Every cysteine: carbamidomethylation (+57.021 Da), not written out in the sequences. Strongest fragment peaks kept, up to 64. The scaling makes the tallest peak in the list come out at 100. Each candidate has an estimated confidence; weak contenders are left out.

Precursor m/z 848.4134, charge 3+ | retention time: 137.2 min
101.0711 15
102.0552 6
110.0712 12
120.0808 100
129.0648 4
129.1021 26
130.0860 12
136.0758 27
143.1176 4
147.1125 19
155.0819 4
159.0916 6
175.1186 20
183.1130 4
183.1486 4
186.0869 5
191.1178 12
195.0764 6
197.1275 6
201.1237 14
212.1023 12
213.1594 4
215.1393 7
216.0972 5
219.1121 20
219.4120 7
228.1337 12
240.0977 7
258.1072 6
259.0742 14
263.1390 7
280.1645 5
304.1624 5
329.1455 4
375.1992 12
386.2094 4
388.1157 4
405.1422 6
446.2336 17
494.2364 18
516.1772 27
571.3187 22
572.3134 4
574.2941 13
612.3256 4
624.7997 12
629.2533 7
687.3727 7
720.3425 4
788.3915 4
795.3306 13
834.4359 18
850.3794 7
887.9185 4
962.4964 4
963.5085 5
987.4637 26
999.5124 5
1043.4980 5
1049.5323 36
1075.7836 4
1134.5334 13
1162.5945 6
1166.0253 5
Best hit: QASTMAFKQMEQISQFLQAAER 0.90
Mods: none
Theoretical neutral mass: 2542.2308 Da
Mass error: -4.9 ppm
Backbone bonds with an ion: 9 of 21
Source protein: Transgelin-2 (TAGLN2, P37802)
Location: 81-102
Organism: Homo sapiens
Measured neutral mass: 2542.218 Da
Peaks accounted for: 175.1186 is y1; 304.1624 is y2; 375.1992 is y3; 446.2336 is y4; 574.2941 is y5; 687.3727 is y6; 834.4359 is y7; 962.4964 is y8; 1049.5323 is y9; 101.0711 is a1; 102.0552 is Imm-E; 120.0808 is Imm-F

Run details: Sample from Homo sapiens. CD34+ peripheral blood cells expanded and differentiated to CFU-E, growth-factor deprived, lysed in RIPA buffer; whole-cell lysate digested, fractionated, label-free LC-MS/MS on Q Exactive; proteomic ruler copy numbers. Conditions of this sample: strain: primary erythroid progenitor (CFU-E) cells; material: whole cell lysate; clinical group: healthy donor; treatment: unstimulated, growth factor deprived; method: label-free LC-MS/MS, Q Exactive. Note that fragmentation was by HCD.